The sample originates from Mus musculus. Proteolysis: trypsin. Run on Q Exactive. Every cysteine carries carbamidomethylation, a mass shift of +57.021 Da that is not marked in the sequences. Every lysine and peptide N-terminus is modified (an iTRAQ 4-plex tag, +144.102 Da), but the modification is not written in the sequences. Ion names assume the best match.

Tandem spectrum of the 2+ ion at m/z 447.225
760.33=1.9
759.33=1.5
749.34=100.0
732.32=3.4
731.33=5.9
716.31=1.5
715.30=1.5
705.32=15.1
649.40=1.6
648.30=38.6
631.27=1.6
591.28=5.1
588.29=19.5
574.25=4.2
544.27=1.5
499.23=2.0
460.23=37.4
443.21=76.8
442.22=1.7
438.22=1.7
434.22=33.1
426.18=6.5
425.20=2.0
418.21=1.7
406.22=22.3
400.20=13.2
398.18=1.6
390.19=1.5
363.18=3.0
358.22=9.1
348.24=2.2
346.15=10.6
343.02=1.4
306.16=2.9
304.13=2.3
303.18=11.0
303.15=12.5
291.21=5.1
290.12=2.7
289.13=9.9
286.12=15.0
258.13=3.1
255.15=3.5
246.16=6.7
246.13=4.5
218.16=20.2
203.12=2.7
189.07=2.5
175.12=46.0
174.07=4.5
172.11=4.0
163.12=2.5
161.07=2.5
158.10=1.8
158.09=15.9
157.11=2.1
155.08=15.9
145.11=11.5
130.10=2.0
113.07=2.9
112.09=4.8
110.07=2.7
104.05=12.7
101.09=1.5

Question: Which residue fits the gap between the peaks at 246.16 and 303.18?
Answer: Spacing 57.02 -> glycine (G), residue mass 57.02.

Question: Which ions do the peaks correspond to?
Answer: y1 +R 175.12, y2 +M 306.16, y3 +G 363.18, y4 +P 460.23, y5 +M 591.28, y6 +G 648.30, b1 +T 246.16, b2 +G 303.18, b3 +M 434.22, b5 +PG 588.29, y1-H2O 157.11, y1-NH3 158.09, y2-NH3 289.13, y3-NH3 346.15, y4-H2O 442.22, y4-NH3 443.21, y5-NH3 574.25, y6-NH3 631.27, a1 218.16, a3 406.22, precursor-H2O(2+) 438.22, int PG 155.08, int GM-CO 161.07, int GM 189.07, int GMP 286.12, Imm-M 104.05, Imm-R-NH3 112.09, whole tag 145.11

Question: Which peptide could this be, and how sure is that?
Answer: TGMPGMR, 0.99

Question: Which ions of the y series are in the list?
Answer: y1, y2, y3, y4, y5 and y6.

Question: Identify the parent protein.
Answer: Cylicin-1 (Cylc1, A0A1B0GR13), residues 562 to 568.

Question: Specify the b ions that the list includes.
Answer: b1, b2, b3 and b5.